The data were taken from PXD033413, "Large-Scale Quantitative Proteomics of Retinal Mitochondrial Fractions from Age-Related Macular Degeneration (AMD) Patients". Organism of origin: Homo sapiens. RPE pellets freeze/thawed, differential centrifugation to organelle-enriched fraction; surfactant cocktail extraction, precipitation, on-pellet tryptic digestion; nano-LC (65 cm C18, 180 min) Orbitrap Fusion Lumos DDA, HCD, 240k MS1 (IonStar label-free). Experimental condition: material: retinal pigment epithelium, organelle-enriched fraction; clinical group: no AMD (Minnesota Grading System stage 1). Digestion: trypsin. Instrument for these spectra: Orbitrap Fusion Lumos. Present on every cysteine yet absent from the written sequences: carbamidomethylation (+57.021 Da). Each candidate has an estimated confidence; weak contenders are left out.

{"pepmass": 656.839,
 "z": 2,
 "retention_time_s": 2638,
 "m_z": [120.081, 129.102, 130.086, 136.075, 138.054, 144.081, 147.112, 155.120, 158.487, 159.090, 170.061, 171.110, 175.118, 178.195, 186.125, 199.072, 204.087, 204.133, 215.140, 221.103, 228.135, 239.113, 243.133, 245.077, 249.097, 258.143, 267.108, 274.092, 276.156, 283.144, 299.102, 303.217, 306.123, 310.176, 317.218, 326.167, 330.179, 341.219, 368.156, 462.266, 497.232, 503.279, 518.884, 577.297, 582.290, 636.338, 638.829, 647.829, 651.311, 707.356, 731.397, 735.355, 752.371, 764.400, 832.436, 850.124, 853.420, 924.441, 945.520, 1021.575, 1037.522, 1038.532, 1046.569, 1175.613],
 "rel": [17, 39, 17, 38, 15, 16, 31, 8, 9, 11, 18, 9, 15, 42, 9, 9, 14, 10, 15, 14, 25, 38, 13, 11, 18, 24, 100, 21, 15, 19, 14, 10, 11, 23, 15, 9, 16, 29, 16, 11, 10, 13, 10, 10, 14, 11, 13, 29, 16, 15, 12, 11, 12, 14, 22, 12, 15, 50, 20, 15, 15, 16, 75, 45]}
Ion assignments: y1 147.11, y2 276.16, y4 503.28, y6 731.40, y7 832.44, y8 945.52, y9 1046.57, y10 1175.61, b2 267.11, b3 368.16, b5 582.29, b8 924.44, b9 1037.52, y1-H2O 129.10, y1-NH3 130.09, y2-H2O 258.14, b2-H2O 249.10, a2 239.11, prec-H2O 2+ 647.83, internal TL 215.14, internal LN 228.14, internal LE 243.13, internal LNL 341.22, b9 13C 1038.53
Possible identities:
- HETLTS(+27.99)LNLEK [likely]
Neutral mass: 1311.663 Da